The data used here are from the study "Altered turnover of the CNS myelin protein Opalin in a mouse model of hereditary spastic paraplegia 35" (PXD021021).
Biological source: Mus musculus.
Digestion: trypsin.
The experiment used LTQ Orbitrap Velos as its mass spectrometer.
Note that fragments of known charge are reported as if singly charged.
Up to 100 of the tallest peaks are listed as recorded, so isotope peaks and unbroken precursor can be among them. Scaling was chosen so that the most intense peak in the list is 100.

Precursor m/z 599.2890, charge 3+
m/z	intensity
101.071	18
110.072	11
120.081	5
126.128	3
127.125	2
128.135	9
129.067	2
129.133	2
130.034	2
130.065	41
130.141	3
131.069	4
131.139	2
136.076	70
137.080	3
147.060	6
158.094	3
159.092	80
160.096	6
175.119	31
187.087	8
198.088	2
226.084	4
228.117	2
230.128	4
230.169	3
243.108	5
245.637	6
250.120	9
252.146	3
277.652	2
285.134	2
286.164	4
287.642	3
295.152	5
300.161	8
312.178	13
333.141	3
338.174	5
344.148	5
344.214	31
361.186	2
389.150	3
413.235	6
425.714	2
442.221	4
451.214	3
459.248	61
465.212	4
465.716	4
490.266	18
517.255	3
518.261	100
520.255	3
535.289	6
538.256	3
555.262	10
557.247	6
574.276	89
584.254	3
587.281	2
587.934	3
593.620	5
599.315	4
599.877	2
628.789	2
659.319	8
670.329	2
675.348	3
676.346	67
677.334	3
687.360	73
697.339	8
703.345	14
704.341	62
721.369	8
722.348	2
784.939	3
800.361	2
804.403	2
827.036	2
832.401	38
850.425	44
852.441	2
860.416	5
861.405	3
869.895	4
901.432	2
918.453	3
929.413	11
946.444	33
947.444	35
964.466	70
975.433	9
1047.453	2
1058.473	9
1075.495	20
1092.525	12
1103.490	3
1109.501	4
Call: (tmt)-NC(pam)WQNYLDFHR - 99%
PTMs: a TMT 6/10/11-plex tag on the N-terminus and propionamide on C2
Chemical formula: C78[13C]4H115N22[15N]O21S
Mass error: -0.6 ppm
Intensity explained: 80%
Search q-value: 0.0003
Organism: Mus musculus
Neutral mass: 1794.845 Da
Assignments:
m/z 101.071: imm(Q)
m/z 110.072: imm(H)
m/z 120.081: imm(F)
m/z 126.128: reporter ion
m/z 127.125: reporter ion
m/z 128.135: reporter ion
m/z 129.133: reporter ion
m/z 130.141: reporter ion
m/z 131.139: reporter ion
m/z 136.076: imm(Y)
m/z 137.080: imm(Y) iso1
m/z 158.094: y1-NH3
m/z 159.092: imm(W)
m/z 160.096: imm(W) iso1
m/z 175.119: y1
m/z 230.128: y3^2+
m/z 230.169: whole tag
m/z 243.108: int QN
m/z 285.134: int FH
m/z 287.642: y4^2+
m/z 295.152: y2-NH3
m/z 312.178: y2
m/z 344.214: b1
m/z 425.714: y6^2+
m/z 442.221: y3-NH3
m/z 459.248: y3
m/z 490.266: a2
m/z 518.261: b2
m/z 538.256: y8-NH3^2+
m/z 557.247: y4-NH3
m/z 574.276: y4
m/z 593.620: p-NH3^3+
m/z 670.329: y5-NH3
m/z 676.346: a3
m/z 687.360: y5
m/z 704.341: b3
m/z 804.403: a4
m/z 832.401: b4
m/z 850.425: y6
m/z 918.453: a5
m/z 929.413: b5-NH3
m/z 946.444: b5
m/z 947.444: y7-NH3
m/z 964.466: y7
m/z 1075.495: y8-NH3
m/z 1092.525: y8
m/z 1109.501: b6